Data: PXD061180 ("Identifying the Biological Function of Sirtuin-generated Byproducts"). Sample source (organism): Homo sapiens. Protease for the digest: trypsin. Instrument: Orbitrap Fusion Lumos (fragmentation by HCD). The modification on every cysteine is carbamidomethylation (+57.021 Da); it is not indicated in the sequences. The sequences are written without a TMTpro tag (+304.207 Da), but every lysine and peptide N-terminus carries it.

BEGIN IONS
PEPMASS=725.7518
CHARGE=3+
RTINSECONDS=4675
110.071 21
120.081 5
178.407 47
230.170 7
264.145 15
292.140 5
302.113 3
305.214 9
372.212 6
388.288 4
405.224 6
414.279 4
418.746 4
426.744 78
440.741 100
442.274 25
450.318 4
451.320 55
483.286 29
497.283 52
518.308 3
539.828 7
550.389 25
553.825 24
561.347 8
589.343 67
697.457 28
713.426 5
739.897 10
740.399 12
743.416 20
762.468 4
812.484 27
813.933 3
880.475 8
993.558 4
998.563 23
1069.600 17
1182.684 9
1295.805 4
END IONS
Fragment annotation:
451.320,y_1 +K
550.389,y_2 +V
697.457,y_3 +F
812.484,y_4 +D
998.563,y_5 +W
1069.600,y_6 +A
1182.684,y_7 +L
442.274,b_1 +H
589.343,b_2 +F
743.416,b_4 +PG
372.212,b_4^2+
880.475,b_5 +H
440.741,b_5^2+
993.558,b_6 +L
497.283,b_6^2+
553.825,b_7^2+ +L
739.897,b_10^2+ +AWD
414.279,a_1
561.347,a_2
292.140,PGH internal
302.113,WD internal
405.224,PGHL internal
518.308,PGHLL internal
110.071,Imm-H
120.081,Imm-F
305.214,intact tag
740.399,b_10^2+ iso1
Potential peptides: {"HFPGHLLAWDFVK": "firm"}
PTMs: only the fixed ones
Formula: C94[13C]14H157N21[15N]4O22
Mass error: +2.3 ppm
Cleavages seen: 11 of 12
Protein match: Leucyl-cystinyl aminopeptidase (LNPEP, Q9UIQ6)
Taxon: Homo sapiens
Measured neutral mass: 2174.234 Da